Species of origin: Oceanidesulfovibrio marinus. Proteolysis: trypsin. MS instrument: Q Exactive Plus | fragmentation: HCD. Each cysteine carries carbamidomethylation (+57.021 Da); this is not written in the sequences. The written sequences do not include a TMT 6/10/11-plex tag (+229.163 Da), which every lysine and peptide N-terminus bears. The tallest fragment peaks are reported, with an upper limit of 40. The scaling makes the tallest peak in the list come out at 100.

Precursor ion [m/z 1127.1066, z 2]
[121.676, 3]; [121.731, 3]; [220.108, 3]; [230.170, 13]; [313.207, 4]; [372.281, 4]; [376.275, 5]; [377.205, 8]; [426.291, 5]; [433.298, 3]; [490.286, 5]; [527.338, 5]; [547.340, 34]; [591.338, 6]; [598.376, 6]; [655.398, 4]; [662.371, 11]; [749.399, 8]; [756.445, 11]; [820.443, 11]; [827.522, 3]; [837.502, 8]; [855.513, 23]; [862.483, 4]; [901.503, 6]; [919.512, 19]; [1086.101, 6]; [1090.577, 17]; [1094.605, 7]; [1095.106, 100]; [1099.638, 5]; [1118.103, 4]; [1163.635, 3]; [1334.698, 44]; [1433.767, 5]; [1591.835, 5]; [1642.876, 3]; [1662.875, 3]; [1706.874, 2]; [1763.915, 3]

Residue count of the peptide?
18 residues long.

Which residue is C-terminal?
That is lysine (K).

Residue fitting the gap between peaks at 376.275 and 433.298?
The residue matching the gap of 57.023 is glycine (G), residue mass 57.021.

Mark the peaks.
m/z 230.170: tag ion
m/z 376.275: y1+
m/z 377.205: b1+
m/z 426.291: b2-CH4SO+
m/z 433.298: y2+
m/z 490.286: b2+
m/z 527.338: b3-CH4SO+
m/z 547.340: y4+
m/z 591.338: b3+
m/z 598.376: b4-CH4SO+
m/z 655.398: b5-CH4SO+
m/z 662.371: b4+
m/z 749.399: y6+
m/z 756.445: b6-CH4SO+
m/z 820.443: b6+
m/z 855.513: b7-CH4SO+
m/z 862.483: y7+
m/z 901.503: b7-H2O+
m/z 919.512: b7+
m/z 1090.577: y9+
m/z 1095.106: parent-CH4SO++
m/z 1099.638: b9-CH4SO+
m/z 1118.103: parent-H2O++
m/z 1163.635: b9+
m/z 1334.698: y11+
m/z 1433.767: y12+
m/z 1591.835: b13+
m/z 1642.876: b14-CH4SO+
m/z 1662.875: y15+
m/z 1706.874: b14+

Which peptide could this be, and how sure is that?
M(+15.99)ITAGTVPFPMLSDGGGK
Assignment confidence: confident

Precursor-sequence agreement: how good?
Since the calculated m/z is 1127.1048, the error works out to +1.6 ppm.

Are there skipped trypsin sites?
Count: 0.

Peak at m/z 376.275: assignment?
The m/z 376.275 peak is y1+, meaning the last residue (K), charge 1+.